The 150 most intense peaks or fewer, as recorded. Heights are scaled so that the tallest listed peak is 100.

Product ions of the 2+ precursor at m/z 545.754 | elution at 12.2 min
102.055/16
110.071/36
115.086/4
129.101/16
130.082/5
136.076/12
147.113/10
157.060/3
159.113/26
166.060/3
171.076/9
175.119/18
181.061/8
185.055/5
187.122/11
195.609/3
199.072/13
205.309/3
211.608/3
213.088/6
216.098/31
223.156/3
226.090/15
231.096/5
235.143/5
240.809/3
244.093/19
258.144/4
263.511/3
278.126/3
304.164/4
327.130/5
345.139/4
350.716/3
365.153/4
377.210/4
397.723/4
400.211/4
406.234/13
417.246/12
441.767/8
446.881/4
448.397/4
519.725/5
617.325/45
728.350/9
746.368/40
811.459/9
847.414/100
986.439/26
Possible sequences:
- NETEAELER (confidence 0.99)
Modifications: none
Monoisotopic mass: 1089.4938 Da
Explained intensity: 52%
Order not shown by the fragments: N1-E2, A5-E6
Explained peaks: Imm-E (102.055), y1 (175.119), int ET-H2O (213.088), a2 (216.098), int ET (231.096), b2 (244.093), y2 (304.164), b3-H2O (327.130), b3 (345.139), y3 (417.246), y5 (617.325), y6-H2O (728.350), y6 (746.368), y7 (847.414)

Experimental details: This one is from Arabidopsis thaliana. The study asks whether pseudouridine marks inherited germline small RNAs in Arabidopsis and mouse. This proteomics part immunoprecipitates GFP-tagged NHP2, a cofactor of the pseudouridine synthase DKC1, from Arabidopsis plants and compares it with control immunoprecipitations from wild-type Col-0 plants to find interacting proteins such as Argonautes. Anti-GFP magnetic bead co-IP from GFP-NHP2 or Col-0 tissue; in-solution trypsin digestion (TCEP, MMTS); Evosep One 88 min gradient on C18 column; Orbitrap Exploris 480, positive mode DDA, HCD. Proteins were proteolysed with trypsin. Mass spectrometer: Orbitrap Exploris 480.